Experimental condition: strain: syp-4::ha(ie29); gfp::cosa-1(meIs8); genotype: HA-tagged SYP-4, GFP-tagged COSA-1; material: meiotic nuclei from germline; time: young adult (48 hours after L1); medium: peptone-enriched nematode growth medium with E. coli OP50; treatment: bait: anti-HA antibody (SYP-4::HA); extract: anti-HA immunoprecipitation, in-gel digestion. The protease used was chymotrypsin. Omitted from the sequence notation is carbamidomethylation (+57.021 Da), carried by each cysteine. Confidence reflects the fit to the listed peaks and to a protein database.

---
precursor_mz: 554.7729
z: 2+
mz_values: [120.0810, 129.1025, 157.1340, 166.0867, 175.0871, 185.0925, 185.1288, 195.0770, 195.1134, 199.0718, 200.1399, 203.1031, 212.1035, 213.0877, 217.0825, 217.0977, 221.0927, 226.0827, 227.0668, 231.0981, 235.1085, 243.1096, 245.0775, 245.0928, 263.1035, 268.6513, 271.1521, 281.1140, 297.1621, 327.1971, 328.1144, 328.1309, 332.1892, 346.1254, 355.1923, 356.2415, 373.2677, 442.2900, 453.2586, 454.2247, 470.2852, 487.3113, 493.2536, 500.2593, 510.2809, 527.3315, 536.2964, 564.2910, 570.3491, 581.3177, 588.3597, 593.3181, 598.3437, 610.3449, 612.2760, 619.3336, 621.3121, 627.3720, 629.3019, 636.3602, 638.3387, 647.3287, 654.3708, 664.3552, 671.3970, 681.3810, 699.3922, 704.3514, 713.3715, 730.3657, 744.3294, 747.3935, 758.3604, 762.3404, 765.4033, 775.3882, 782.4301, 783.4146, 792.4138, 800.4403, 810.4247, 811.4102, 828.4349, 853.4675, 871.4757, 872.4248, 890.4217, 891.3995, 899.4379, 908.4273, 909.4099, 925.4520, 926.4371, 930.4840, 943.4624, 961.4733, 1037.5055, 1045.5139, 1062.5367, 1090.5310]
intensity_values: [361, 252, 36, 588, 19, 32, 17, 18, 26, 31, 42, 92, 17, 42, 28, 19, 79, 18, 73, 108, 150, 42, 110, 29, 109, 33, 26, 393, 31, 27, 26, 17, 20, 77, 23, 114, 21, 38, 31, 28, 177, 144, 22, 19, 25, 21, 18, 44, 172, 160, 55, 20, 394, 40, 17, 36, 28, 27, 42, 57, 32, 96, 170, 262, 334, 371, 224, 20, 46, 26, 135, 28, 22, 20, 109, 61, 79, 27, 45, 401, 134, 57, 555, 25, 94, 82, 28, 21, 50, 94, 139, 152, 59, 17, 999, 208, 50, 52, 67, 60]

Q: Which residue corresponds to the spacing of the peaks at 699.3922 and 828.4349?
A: The difference is 129.0427, which corresponds to glutamate (E), residue mass 129.0426.

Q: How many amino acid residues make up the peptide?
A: Residues: 9.

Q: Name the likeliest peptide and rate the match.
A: {"AKRNQTEDF": "firm, 99%"}

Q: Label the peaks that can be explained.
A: imm(F) at 120.08 | y1 at 166.09 | b2 at 200.14 | int TE-CO at 203.10 | int TE-H2O at 213.09 | int ED-CO at 217.08 | int ED-H2O at 227.07 | int TE at 231.10 | int NQ at 243.11 | int ED at 245.08 | y2-H2O at 263.10 | int RN at 271.15 | y2 at 281.11 | int TED-H2O at 328.11 | int TED at 346.13 | b3 at 356.24 | a4 at 442.29 | b4-NH3 at 453.26 | b4 at 470.29 | int RNQT at 500.26 | a5 at 570.35 | b5-NH3 at 581.32 | b5 at 598.34 | a6 at 671.40 | b6-H2O at 681.38 | b6 at 699.39 | a7 at 800.44 | b7-H2O at 810.42 | b7-NH3 at 811.41 | b7 at 828.43 | y7-H2O at 891.40 | y7 at 909.41 | b8-H2O at 925.45 | b8-NH3 at 926.44 | b8 at 943.46 | y8 at 1037.51

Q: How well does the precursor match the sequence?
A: Theory gives m/z 554.7727; the error is then +0.3 ppm.

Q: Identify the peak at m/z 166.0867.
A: The ion y1 gives the peak at m/z 166.0867; it corresponds to the last residue (F), charge 1+.